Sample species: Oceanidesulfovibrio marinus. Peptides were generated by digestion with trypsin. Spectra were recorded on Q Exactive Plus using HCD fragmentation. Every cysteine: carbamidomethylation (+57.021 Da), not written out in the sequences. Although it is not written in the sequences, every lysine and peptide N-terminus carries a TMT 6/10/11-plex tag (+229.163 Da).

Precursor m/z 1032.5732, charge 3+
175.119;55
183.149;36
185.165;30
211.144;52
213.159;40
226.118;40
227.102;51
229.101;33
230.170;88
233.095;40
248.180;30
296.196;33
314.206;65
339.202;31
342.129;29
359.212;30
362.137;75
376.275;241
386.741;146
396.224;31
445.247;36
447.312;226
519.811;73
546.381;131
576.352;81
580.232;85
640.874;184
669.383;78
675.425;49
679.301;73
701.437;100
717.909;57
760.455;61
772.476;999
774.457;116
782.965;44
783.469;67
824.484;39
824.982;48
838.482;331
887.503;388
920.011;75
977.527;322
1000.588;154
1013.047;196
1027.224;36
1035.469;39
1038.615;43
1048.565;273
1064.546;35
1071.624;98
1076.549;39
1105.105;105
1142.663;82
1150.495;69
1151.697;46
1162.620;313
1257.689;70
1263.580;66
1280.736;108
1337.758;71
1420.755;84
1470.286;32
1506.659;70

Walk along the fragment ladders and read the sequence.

The precursor at m/z 1032.5732, charge 3+, has a neutral mass of 3094.698 Da.

With water plus a proton (19.018) as the starting point, the y ladder from the C-terminus reads:
y1 376.275: +357.257 = K(+229.16)
y2 447.312: +71.037 = A
y3 546.381: +99.069 = V
y4 675.425: +129.044 = E
y5 772.476: +97.051 = P
y6 887.503: +115.027 = D
y7 1000.588: +113.085 = L/I
y8 1071.624: +71.036 = A
y9 1142.663: +71.039 = A
y10 1257.689: +115.026 = D
y11 1420.755: +163.066 = Y
Step from the final y ion to the whole peptide (MH+): 1674.95 = a stretch of undetermined residues

Here is the b series, read from the N-terminus and starting from a proton (1.007):
b1 359.212: +358.205 = E with the terminal +229.16
b(n) 1038.615: +679.403 = a stretch of undetermined residues
b(n) 1151.697: +113.082 = L/I
b(n) 1280.736: +129.039 = E
b(n) 1337.758: +57.022 = G

Between the cleavages of b 1337.758 and y 1420.755, by the precursor mass: 338.20 = a stretch of undetermined residues

That gives E(679.403 Da)LEG(338.20 Da)YDAALDPEVAK; these steps do not settle the rest. Mass does not tell L from I, so L stands for either.

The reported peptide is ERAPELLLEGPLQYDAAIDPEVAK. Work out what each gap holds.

Gap 679.403 -> RAPELL (679.402)
Gap 338.20 -> PLQ (338.195)
Total: 3094.696 Da calculated, 3094.698 Da from the precursor.

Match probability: 0.99
Fragment ions:
mz,ion
376.275,y1
447.312,y2
546.381,y3
675.425,y4
772.476,y5
386.741,y5^2
887.503,y6
1000.588,y7
1071.624,y8
1142.663,y9
1257.689,y10
1420.755,y11
359.212,b1
1038.615,b7
519.811,b7^2
1151.697,b8
576.352,b8^2
1280.736,b9
640.874,b9^2
1337.758,b10
669.383,b10^2
717.909,b11^2
774.457,b12^2
838.482,b13^2
920.011,b14^2
977.527,b15^2
1013.047,b16^2
1048.565,b17^2
1105.105,b18^2
1162.620,b19^2
183.149,internal-PL-CO
211.144,internal-PL
227.102,internal-PE
339.202,internal-PLQ
342.129,internal-DPE
396.224,internal-GPLQ
230.170,whole tag